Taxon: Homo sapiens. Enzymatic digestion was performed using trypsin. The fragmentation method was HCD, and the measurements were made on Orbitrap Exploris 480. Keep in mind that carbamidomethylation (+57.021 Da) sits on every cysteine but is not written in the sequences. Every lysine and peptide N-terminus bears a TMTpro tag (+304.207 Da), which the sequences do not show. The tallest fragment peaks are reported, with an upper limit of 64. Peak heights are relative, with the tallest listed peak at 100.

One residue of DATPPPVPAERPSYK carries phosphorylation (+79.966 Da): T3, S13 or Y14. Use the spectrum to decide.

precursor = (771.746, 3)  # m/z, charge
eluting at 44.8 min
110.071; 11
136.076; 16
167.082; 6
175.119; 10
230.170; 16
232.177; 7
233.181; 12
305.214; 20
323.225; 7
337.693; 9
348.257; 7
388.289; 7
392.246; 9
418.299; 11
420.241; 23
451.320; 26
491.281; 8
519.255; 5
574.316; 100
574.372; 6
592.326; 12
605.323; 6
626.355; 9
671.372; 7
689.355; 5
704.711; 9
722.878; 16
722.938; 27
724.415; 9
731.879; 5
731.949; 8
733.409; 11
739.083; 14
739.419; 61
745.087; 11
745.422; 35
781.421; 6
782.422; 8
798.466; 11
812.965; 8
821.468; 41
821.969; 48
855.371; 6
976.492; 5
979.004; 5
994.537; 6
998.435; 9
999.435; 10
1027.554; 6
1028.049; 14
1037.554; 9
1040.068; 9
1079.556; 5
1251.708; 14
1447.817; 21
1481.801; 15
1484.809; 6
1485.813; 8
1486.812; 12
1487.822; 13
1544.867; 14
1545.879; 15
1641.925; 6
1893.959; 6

Localization to T3 is in line with y12++ at 821.468, y10 at 1447.817 and y11 at 1544.867; localization to S13 is not. Checked against y12++ at 821.468, y10 at 1447.817 and y11 at 1544.867: T3 fits, no fit for Y14. With the modification at T3, the peptide reads DAT[Phospho]PPPVPAERPSYK.

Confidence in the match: 0.99
Annotation: {"imm(Y)": 136.076, "cleaved tag": 305.214, "a1": 392.246, "b1": 420.241, "y1": 451.320, "b2": 491.281, "b3-H3PO4": 574.316, "y8++": 626.355, "b4-H3PO4": 671.372, "y10++": 724.415, "prec-H3PO4+++": 739.083, "y4": 798.466, "y12++": 821.468, "y12++ M+1": 821.969, "y8": 1251.708, "y10": 1447.817, "y11": 1544.867, "y11 M+1": 1545.879, "y12": 1641.925, "y14": 1893.959}